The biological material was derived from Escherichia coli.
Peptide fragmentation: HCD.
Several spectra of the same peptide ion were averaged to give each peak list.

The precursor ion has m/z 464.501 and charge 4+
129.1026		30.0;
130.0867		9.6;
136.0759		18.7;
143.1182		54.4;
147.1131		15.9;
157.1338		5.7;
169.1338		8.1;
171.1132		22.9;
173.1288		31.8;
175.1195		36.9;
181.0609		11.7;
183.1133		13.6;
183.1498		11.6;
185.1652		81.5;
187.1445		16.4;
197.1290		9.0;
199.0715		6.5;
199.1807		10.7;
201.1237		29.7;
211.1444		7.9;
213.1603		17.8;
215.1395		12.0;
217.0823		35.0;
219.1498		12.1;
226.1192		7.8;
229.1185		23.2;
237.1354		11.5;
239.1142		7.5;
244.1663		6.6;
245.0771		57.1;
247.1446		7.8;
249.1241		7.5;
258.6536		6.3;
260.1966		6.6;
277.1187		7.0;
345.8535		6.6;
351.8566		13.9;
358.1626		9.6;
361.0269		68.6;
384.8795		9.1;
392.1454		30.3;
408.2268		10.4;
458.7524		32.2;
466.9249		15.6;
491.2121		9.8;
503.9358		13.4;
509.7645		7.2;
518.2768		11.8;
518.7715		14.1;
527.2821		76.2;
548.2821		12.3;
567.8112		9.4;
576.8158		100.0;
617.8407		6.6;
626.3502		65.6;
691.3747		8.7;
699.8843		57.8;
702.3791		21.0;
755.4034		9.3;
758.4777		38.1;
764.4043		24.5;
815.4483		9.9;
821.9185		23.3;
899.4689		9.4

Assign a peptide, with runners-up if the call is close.
VLDEFVVHTLGENARR
Est. probability: 99%
Could also be: n/a

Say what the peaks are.
143.1182 (internal LG-CO), 171.1132 (internal LG), 175.1195 (y1), 185.1652 (a2), 187.1445 (internal TL-CO), 197.1290 (internal TL-H2O), 201.1237 (internal LD-CO), 213.1603 (b2), 215.1395 (internal TL), 217.0823 (internal DE-CO), 219.1498 (internal FV-CO), 229.1185 (internal LD), 237.1354 (internal VH), 239.1142 (internal HT), 245.0771 (internal DE), 247.1446 (internal FV), 249.1241 (internal EF-CO), 258.6536 (y4++), 277.1187 (internal EF), 351.8566 (y9+++), 358.1626 (internal LDE), 384.8795 (y10+++), 392.1454 (internal DEF), 408.2268 (y7++), 458.7524 (y8++), 466.9249 (y12+++), 491.2121 (internal DEFV), 518.2768 (y9-H2O++), 518.7715 (y9-NH3++), 527.2821 (y9++), 548.2821 (y14+++), 567.8112 (y10-H2O++), 576.8158 (y10++), 617.8407 (y11-NH3++), 626.3502 (y11++), 691.3747 (y12-NH3++), 699.8843 (y12++), 755.4034 (y13-H2O++), 764.4043 (y13++), 815.4483 (y7), 821.9185 (y14++), 899.4689 (y8-NH3)

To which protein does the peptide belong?
Pyrimidine/purine nucleotide 5'-monophosphate nucleosidase (ppnN, P0ADR8), residues 298 to 313.

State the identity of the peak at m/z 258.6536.
The m/z 258.6536 peak is y4++, meaning the last 4 residues (NARR), charge 2+.